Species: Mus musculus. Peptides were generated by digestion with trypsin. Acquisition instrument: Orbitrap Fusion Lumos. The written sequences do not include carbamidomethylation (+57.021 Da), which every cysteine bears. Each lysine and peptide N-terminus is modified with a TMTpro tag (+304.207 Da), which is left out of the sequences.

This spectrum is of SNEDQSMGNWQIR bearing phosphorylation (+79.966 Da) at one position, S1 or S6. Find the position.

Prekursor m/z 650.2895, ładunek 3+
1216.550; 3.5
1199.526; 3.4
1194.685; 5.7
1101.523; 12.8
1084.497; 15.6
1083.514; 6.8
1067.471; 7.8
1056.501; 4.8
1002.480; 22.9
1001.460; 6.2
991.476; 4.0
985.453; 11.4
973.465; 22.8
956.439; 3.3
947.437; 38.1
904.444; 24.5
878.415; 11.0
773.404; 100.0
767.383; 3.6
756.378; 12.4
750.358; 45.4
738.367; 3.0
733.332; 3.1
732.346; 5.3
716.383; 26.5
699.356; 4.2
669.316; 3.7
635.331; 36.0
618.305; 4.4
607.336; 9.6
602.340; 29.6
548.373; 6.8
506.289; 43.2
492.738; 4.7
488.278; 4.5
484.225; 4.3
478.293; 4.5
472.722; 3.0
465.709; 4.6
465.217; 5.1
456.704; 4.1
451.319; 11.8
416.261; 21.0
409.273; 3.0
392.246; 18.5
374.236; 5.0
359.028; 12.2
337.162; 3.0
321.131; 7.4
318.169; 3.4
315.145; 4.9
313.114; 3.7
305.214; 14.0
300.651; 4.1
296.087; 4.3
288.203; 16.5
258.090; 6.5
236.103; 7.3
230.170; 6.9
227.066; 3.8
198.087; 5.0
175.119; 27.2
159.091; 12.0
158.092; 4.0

S6 is the site: SNEDQS[Phospho]MGNWQIR. b2 at 506.289, b3 at 635.331 and b4 at 750.358: consistent with S6, not with S1.

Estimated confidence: near certain, 99%
Peak assignments:
773.404	y6
750.358	b4
506.289	b2
947.437	b6-H3PO4
635.331	b3
602.340	y4
175.119	y1
716.383	y5
904.444	y7
973.465	y8-H3PO4
416.261	y3
392.246	b1
288.203	y2
305.214	intact tag
1101.523	y9-H3PO4
756.378	y6-NH3
159.091	immonium W
878.415	b5
607.336	a3
732.346	b4-H2O
315.145	int(WQ)
478.293	a2
488.278	b2-H2O
618.305	b3-NH3
699.356	y5-NH3
158.092	y1-NH3
1216.550	y10-H3PO4
733.332	b4-NH3